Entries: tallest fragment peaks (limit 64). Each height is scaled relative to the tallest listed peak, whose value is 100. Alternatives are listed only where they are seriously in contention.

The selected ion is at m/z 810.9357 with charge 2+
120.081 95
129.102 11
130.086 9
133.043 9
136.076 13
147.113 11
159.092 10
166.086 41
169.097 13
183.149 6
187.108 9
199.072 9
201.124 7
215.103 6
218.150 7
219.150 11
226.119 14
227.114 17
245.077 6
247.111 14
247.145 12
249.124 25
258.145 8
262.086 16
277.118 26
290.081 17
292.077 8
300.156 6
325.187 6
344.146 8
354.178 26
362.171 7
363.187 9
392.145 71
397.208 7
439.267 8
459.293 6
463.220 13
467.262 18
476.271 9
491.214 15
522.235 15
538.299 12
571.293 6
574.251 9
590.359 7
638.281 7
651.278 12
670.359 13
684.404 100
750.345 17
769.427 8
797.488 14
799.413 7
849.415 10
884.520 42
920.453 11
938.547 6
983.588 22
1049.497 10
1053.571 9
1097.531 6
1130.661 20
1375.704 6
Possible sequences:
1) FEDVFVSIPQQIAK: 0.99
Mods: none
Elemental formula: C76H117N17O22
Monoisotopic mass: 1619.8559 Da
Error: +0.6 ppm
Explained intensity: 64%
Backbone bonds with an ion: 10 of 13
Protein's organism: Dicentrarchus labrax
Observed mass: 1619.857 Da
Fragment assignments: imm F 120.081; y_1-H2O 129.102; y_1-NH3 130.086; y_1 147.113; int VS-H2O 169.097; int VS 187.108; y_2-NH3 201.124; int DV 215.103; y_2 218.150; int VF-CO 219.150; int PQ 226.119; int ED 245.077; int VF 247.145; a_2 249.124; b_2 277.118; int EDV 344.146; int PQQ 354.178; int DVF 362.171; b_3 392.145; y_4 459.293; a_4 463.220; int IPQQ 467.262; b_4 491.214; int PQQIA 538.299; b_5 638.281; y_6 684.404; y_7 797.488; y_8 884.520; y_9 983.588; y_10 1130.661

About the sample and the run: The specimen is from Dicentrarchus labrax. Recorded for this sample: material: liver; time: 85 days of feeding. The peptides result from digestion with trypsin. Data acquired on Q Exactive.